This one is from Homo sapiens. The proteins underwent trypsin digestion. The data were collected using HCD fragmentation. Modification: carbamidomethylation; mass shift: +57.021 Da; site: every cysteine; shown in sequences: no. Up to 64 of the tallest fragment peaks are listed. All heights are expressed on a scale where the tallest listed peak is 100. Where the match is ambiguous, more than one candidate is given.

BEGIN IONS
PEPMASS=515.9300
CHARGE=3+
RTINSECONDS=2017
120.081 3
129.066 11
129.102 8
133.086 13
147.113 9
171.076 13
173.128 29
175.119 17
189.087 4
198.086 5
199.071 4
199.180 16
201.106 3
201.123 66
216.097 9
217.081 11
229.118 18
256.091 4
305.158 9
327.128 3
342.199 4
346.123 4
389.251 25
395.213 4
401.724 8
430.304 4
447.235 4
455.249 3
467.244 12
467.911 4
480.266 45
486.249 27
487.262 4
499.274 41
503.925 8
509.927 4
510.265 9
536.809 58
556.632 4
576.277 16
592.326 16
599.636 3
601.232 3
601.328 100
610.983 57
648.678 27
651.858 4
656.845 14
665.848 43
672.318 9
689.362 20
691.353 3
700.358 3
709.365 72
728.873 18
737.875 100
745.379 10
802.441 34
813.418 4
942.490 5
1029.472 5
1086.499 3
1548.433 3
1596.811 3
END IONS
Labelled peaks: y(1) +R = 175.12; y(3) +TL = 389.25; y(6)++ +RED = 395.21; y(8)++ +GL = 480.27; y(9)++ +L = 536.81; y(10)++ +E = 601.33; y(11)++ +E = 665.85; y(12)++ +S = 709.37; y(13)++ +G = 737.88; b(2) +AG = 129.07; b(3) +S = 216.10; y(8)-NH3 = 942.49; y(10)-H2O++ = 592.33; y(11)-H2O++ = 656.85; y(12)-H2O++ = 700.36; y(13)-H2O++ = 728.87; b(3)-H2O = 198.09; b(4)-H2O = 327.13; prec-H2O+++ = 509.93; SE-CO internal = 189.09; SE-H2O internal = 199.07; SE internal = 217.08; SEE internal = 346.12
Putative IDs:
  AGSEELGLREDTLR (probable, 90%)
Calculated mass: 1544.7794 Da
Precursor error: -7.3 ppm
Matched intensity: 52%
From protein: Bcl-2-like protein 12 (BCL2L12, Q9HB09)
Organism: Homo sapiens
Precursor neutral mass: 1544.768 Da
Order not fixed by the main ion series: G7-L8, R9-D11, T12-L13